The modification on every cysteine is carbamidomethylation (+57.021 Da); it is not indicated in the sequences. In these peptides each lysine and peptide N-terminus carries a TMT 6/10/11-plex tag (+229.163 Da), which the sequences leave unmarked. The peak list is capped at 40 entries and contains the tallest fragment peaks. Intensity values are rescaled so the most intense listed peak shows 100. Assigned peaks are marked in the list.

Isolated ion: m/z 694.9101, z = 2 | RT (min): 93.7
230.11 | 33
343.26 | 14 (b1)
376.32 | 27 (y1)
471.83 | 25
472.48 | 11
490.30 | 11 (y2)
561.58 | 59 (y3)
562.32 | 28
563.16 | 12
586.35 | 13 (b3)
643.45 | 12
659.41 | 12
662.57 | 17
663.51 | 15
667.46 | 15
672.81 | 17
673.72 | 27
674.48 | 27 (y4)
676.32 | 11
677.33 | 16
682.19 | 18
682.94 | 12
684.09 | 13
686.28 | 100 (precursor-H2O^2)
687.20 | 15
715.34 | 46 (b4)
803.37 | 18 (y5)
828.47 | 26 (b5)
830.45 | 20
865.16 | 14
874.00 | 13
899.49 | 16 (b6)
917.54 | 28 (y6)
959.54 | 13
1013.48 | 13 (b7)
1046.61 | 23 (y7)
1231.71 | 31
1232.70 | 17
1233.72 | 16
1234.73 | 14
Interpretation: LENEIANK
P(correct): 70%
Other possibilities: LENELANK [30%]
Measured neutral mass: 1387.806 Da

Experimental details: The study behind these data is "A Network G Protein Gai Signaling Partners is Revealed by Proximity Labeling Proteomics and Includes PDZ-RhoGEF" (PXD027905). Derived from Homo sapiens. Digestion protease: trypsin. Instrument and fragmentation method: Orbitrap Fusion, CID. MS2 resolution: low (0.5 m/z tolerance).